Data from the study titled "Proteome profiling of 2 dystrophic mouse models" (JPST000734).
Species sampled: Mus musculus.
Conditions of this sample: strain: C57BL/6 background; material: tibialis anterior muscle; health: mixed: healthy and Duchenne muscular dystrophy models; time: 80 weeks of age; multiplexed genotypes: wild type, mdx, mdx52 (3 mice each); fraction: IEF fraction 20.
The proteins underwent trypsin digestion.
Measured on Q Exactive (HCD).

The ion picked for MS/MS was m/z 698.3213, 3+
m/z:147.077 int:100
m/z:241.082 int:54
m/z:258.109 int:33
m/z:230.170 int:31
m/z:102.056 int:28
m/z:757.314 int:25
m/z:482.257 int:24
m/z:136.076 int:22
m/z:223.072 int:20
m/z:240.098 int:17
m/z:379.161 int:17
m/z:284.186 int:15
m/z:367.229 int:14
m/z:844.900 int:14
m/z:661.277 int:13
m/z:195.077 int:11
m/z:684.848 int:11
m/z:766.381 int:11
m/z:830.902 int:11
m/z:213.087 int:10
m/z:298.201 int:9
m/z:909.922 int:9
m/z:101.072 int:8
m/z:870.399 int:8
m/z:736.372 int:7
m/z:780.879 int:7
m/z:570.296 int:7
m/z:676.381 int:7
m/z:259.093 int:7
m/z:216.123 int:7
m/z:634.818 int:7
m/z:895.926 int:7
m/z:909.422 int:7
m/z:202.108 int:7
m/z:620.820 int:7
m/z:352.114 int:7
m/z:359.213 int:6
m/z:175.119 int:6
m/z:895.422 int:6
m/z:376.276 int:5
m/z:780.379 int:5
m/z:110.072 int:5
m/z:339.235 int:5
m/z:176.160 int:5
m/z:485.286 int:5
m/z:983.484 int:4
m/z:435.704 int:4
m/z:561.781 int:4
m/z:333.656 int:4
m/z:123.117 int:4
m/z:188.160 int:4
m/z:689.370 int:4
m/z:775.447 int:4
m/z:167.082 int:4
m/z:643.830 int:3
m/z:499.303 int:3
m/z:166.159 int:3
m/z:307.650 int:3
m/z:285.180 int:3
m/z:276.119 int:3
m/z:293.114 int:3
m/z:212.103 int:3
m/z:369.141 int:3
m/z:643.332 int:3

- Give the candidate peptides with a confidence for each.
  [+229.1629]-HDC[+57.0215]DLLREQYEEEQ, 0.99

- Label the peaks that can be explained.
  101.072 [Q immonium] | 102.056 [E immonium] | 110.072 [H immonium] | 136.076 [Y immonium] | 147.077 [y1] | 230.170 [tag ion] | 258.109 [y2-H2O] | 259.093 [y2-NH3] | 276.119 [y2] | 293.114 [int. YE] | 339.235 [a1] | 367.229 [b1] | 379.161 [b4++] | 435.704 [b5++] | 482.257 [b2] | 561.781 [b7-NH3++] | 570.296 [b7++] | 634.818 [b8++] | 757.314 [b4] | 780.379 [b10++] | 780.879 [b10++ isotope] | 844.900 [b11++] | 870.399 [b5] | 909.422 [b12++] | 909.922 [b12++ isotope] | 983.484 [b6]

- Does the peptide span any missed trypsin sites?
  1 missed: after R7.

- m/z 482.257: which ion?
  m/z 482.257 is b2: the first 2 residues (HD), charge 1+.